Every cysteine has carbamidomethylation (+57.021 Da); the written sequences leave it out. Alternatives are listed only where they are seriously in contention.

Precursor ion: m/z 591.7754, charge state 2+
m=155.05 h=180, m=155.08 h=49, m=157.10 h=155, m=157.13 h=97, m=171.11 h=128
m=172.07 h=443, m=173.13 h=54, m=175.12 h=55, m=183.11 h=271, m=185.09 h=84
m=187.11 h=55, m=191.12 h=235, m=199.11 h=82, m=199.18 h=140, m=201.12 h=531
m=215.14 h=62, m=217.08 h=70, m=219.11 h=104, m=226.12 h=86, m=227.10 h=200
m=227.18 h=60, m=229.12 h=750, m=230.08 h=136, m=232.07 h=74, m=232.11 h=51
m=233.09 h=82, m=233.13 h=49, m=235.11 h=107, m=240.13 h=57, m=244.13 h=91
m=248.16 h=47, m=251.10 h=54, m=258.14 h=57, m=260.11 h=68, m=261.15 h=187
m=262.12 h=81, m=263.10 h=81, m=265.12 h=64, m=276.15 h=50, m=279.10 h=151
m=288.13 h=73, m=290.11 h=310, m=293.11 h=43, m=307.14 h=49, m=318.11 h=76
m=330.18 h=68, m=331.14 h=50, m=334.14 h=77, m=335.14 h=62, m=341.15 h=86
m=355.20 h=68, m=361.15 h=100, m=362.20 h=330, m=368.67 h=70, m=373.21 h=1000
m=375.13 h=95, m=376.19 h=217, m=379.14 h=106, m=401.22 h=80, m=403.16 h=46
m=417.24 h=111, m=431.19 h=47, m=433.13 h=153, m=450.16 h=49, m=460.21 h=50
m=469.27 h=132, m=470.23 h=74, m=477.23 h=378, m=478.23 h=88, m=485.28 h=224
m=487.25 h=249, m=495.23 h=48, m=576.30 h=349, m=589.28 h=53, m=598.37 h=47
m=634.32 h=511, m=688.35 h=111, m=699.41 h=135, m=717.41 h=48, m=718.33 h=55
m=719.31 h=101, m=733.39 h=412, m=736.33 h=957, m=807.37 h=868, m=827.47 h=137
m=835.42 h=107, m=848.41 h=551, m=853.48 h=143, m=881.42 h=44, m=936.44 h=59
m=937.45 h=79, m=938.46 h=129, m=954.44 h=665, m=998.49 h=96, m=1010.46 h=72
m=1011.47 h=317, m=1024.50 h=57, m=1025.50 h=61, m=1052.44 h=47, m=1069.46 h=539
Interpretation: GNYDVFNPEK 99%
Mods: none
Formula: C53H75N13O18
Calculated mass: 1181.5353 Da
Explained intensity: 26%
Bond coverage: 7 of 9
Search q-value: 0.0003
Taxon: Aquifex aeolicus
Neutral mass: 1181.536 Da
Matched peaks:
mz,ion
155.05,b2-NH3
172.07,b2
258.14,y2-H2O
276.15,y2
307.14,a3
318.11,b3-NH3
335.14,b3
341.15,internal-NPE
355.20,y3-H2O
373.21,y3
433.13,b4-NH3
450.16,b4
470.23,y4-NH3
487.25,y4
634.32,y5
733.39,y6
848.41,y7
1011.47,y8

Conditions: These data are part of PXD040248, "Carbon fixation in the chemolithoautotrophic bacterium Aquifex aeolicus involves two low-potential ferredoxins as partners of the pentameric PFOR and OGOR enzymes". The sample comes from Aquifex aeolicus. Sample details: strain: VF5; material: cells; medium: SME mineral medium with thiosulfate under H2/CO2; time: late exponential phase; extract: total protein extract (5% SDS), S-Trap digestion. Peptides were produced with trypsin as the protease. Fragment spectra were generated by HCD and measured on Q Exactive.